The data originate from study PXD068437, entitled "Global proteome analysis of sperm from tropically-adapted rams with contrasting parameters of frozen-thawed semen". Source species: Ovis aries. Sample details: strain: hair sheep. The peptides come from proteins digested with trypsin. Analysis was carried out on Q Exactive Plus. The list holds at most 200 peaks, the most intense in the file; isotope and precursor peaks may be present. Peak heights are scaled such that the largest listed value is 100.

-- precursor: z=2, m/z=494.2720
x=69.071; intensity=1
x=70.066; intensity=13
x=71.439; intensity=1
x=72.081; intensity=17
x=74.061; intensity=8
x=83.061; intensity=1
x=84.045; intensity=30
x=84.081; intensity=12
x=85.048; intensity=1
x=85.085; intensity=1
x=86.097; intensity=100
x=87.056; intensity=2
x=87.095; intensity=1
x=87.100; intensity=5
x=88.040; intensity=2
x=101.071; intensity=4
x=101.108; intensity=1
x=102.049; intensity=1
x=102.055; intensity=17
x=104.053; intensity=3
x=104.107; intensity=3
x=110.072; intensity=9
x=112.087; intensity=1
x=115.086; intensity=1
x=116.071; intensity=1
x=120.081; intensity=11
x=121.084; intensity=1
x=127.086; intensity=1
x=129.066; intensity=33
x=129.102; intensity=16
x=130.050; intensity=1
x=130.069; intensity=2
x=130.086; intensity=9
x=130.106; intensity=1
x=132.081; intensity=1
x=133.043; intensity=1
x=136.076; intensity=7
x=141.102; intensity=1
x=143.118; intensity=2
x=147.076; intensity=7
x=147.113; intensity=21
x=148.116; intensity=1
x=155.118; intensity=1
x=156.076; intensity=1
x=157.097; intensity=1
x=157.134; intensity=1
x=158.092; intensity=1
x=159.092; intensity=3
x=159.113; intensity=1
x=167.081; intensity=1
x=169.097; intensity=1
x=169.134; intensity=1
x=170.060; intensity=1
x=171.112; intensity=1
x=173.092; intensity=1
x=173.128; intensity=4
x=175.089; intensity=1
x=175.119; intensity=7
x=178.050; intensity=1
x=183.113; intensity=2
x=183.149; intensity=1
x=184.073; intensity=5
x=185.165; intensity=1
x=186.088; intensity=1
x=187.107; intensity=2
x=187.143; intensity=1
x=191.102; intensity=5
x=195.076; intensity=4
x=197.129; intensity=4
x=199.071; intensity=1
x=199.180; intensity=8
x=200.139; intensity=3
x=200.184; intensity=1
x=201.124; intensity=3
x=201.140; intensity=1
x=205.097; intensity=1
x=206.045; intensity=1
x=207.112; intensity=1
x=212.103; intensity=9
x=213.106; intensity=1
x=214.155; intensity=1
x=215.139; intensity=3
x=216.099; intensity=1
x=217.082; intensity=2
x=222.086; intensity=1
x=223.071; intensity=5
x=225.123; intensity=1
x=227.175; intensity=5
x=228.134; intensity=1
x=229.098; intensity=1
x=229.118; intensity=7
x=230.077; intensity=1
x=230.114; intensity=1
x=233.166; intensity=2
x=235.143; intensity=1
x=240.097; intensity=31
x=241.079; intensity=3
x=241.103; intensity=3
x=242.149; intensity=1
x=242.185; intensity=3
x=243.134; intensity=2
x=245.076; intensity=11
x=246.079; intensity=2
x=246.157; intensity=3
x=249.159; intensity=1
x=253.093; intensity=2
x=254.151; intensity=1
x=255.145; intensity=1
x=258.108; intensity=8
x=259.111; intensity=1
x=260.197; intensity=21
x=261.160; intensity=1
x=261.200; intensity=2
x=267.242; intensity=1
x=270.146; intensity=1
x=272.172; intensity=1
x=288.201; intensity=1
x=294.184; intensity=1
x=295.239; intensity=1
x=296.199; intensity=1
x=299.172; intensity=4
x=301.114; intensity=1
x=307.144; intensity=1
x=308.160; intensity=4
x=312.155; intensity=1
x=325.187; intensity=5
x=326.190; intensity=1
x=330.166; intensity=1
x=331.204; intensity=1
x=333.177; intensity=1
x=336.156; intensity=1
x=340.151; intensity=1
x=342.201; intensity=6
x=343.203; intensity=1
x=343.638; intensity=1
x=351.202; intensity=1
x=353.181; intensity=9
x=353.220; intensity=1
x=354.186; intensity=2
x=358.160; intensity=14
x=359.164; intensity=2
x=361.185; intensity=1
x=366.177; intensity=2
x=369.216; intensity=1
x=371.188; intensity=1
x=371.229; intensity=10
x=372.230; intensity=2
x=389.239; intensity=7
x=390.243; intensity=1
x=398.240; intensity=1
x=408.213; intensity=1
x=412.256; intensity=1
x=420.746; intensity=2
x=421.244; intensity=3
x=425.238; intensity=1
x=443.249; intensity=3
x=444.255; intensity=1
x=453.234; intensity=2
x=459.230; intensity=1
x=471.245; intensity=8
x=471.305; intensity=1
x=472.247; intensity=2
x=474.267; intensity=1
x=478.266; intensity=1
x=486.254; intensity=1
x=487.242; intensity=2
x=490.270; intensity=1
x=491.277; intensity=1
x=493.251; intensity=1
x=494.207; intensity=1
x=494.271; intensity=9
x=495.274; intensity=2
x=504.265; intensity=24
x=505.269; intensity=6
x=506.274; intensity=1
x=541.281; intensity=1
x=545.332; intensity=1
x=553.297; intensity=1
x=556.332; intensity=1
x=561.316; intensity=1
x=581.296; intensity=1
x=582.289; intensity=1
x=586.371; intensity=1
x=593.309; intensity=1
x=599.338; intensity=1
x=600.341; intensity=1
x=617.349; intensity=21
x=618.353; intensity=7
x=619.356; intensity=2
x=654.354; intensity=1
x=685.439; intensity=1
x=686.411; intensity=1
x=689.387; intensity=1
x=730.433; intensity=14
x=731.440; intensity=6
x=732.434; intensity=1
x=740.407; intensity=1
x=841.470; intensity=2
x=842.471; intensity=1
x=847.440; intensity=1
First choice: EQLLDELK
Confidence: 99%
Modifications: none
Molecular formula: C43H74N10O16
Calculated monoisotopic mass: 986.5284 Da
Precursor mass error: +1.0 ppm
Share of listed intensity explained: 63%
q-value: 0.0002
Precursor neutral mass: 986.529 Da
Peak labels:
immonium E-H2O 84.045
immonium K-NH3 84.081
immonium E-H2O isotope 85.048
immonium K-NH3 isotope 85.085
immonium L/I 86.097
immonium L/I isotope 87.100
immonium D 88.040
immonium Q 101.071
immonium K 101.108
a1 102.055
y1-H2O 129.102
y1-NH3 130.086
y1 147.113
y1 isotope 148.116
internal LL-CO 199.180
internal LL-CO isotope 200.184
internal LD-CO 201.124
internal QL-CO 214.155
internal EL-CO 215.139
internal DE-CO 217.082
internal EL-H2O 225.123
internal LL 227.175
internal LD 229.118
a2 230.114
b2-H2O 240.097
b2-NH3 241.079
b2-H2O isotope 241.103
internal QL 242.149
y2-H2O 242.185
internal EL 243.134
internal DE 245.076
internal DE isotope 246.079
b2 258.108
b2 isotope 259.111
y2 260.197
y2 isotope 261.200
internal LDE-H2O 340.151
internal LLD 342.201
internal LLD isotope 343.203
b3-H2O 353.181
b3-H2O isotope 354.186
internal LDE 358.160
internal LDE isotope 359.164
b3 371.188
y3-H2O 371.229
y3-H2O isotope 372.230
y3 389.239
y3 isotope 390.243
y7-H2O++ 420.746
internal LLDE 471.245
internal LLDE isotope 472.247
y4-H2O 486.254
y4-NH3 487.242
p++ 494.271
y4 504.265
y4 isotope 505.269
y4 2nd isotope 506.274
b5-H2O 581.296
y5-H2O 599.338
y5-H2O isotope 600.341
y5 617.349
y5 isotope 618.353
y5 2nd isotope 619.356
y6 730.433
y6 isotope 731.440
y7-NH3 841.470
y7-NH3 isotope 842.471